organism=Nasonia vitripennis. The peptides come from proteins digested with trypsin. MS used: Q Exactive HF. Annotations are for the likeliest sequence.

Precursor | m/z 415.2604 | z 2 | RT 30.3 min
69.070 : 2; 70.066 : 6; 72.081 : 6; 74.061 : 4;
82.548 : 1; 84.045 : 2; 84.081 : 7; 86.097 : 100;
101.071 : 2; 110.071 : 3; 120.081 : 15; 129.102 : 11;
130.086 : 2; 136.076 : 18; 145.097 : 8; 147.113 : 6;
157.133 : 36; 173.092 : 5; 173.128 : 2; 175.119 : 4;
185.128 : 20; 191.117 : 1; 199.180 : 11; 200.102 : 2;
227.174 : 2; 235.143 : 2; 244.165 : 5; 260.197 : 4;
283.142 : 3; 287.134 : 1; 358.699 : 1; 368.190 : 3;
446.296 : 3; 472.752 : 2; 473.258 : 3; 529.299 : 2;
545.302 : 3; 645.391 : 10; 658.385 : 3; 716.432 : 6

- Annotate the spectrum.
  y1 147.11 | y2 260.20 | y4 446.30 | y6 645.39 | y7 716.43 | b2 185.13 | y1-H2O 129.10 | y1-NH3 130.09 | a2 157.13 | internal-AQ 200.10 | internal-AQS 287.13 | immonium V 72.08 | immonium Q-NH3 84.05 | immonium K-NH3 84.08 | immonium L/I 86.10 | immonium Q 101.07

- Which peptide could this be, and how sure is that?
  - IAAQSVLK: 0.99